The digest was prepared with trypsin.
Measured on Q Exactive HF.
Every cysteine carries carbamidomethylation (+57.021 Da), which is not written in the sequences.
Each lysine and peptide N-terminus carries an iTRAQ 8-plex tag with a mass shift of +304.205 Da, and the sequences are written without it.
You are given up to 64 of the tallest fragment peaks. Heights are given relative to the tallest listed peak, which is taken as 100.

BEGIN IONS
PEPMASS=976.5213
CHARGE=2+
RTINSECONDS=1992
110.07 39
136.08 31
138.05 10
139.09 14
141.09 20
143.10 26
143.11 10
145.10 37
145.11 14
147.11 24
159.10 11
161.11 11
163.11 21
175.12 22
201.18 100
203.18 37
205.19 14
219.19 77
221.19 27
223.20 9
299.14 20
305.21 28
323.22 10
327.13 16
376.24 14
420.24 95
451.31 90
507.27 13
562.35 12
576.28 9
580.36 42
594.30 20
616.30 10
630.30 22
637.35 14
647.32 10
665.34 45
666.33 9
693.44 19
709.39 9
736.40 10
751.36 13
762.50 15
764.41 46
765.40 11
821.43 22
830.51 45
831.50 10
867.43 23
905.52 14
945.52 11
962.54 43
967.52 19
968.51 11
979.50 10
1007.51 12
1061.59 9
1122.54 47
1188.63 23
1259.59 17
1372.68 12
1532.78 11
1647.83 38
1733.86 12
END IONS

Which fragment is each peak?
{"y1": 451.31, "y2": 580.36, "y3": 693.44, "y4": 830.51, "y5": 945.52, "y7": 1188.63, "y11": 1532.78, "b1": 420.24, "b2": 507.27, "b3": 594.30, "b4": 665.34, "b5": 764.41, "b6": 821.43, "b7": 1007.51, "b8": 1122.54, "b9": 1259.59, "b9^2": 630.30, "b10": 1372.68, "b11^2": 751.36, "y2-18": 562.35, "b3-18": 576.28, "b4-18": 647.32, "a4": 637.35, "parent-18^2": 967.52, "imm H": 110.07}

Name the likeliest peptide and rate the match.
DSSAVGWDHIEK
ID confidence: secure, 99%